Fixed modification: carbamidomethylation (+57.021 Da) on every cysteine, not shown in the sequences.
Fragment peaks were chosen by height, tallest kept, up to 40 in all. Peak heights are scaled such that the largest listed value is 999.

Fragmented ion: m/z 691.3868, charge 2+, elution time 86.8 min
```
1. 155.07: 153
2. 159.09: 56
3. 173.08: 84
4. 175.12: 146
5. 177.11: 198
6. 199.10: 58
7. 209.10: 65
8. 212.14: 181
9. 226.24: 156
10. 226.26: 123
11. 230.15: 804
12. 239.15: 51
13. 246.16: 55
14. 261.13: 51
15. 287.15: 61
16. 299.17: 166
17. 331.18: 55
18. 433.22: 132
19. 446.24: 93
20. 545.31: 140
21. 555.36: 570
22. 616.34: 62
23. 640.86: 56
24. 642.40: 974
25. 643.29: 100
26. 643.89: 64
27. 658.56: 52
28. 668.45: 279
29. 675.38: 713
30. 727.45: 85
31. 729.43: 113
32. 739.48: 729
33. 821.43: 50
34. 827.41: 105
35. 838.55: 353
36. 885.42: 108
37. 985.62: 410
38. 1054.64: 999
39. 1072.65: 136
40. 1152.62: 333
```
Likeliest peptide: TKS[Phospho]FVALPVIAR
Posterior probability: 0.99
Elemental formula: C61H105N16O18P | Calculated monoisotopic mass: 1380.7530 Da | Precursor error: +4.3 ppm | Matched intensity: 73% | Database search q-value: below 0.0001 | Residues the ladder does not order: P8-I10
Annotation: y1+ (175.12); b2-H2O+ (212.14); b2+ (230.15); y2+ (246.16); b3-H3PO4+ (299.17); b4-H3PO4+ (446.24); b5-H3PO4+ (545.31); y5+ (555.36); b6-H3PO4+ (616.34); y11++ (640.86); precursor-H3PO4++ (642.40); b5+ (643.29); y6+ (668.45); b7-H3PO4+ (729.43); y7+ (739.48); b7+ (827.41); y8+ (838.55); y9+ (985.62); y10-H3PO4+ (1054.64); y10+ (1152.62)

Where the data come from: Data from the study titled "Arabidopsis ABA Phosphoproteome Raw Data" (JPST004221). Organism: Arabidopsis thaliana. Digestion of the proteins employed trypsin. Fragmentation by HCD; spectra measured on Q Exactive.